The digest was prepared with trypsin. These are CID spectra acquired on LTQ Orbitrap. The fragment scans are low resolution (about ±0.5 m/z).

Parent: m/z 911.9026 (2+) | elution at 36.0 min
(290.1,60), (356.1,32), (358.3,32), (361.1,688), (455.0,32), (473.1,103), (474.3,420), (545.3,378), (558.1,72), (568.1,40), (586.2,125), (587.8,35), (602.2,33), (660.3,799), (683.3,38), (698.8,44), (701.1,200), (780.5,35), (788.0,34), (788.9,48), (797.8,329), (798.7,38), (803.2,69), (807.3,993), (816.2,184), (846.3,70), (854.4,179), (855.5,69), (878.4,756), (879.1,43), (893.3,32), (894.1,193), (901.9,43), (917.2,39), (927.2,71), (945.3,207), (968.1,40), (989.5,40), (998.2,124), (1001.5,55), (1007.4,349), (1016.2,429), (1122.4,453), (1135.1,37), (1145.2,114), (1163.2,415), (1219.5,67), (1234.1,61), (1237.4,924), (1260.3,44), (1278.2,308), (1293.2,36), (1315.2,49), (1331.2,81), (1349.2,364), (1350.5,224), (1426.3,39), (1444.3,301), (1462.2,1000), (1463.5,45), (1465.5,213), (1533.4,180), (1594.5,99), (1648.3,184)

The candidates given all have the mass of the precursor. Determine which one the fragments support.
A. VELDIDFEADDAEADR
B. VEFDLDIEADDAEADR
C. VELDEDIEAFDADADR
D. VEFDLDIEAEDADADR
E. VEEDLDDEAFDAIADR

The answer is E. The matched b and y ions number 7 for A, 8 for B, 11 for C, 8 for D and 27 for E.

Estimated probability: 99%
Interpreted peaks:
290.1 y2
358.3 b3
361.1 y3
455.0 b4-H2O
473.1 b4
474.3 y4
545.3 y5
558.1 a5
568.1 b5-H2O
586.2 b5
660.3 y6
683.3 b6-H2O
701.1 b6
797.8 y14++
807.3 y7
816.2 b7
878.4 y8
917.2 a8
927.2 b8-H2O
945.3 b8
989.5 y9-H2O
998.2 b9-H2O
1007.4 y9
1016.2 b9
1122.4 y10
1145.2 b10-H2O
1163.2 b10
1219.5 y11-H2O
1237.4 y11
1260.3 b11-H2O
1278.2 b11
1331.2 b12-H2O
1349.2 b12
1350.5 y12
1465.5 y13
1533.4 b14
1594.5 y14
1648.3 b15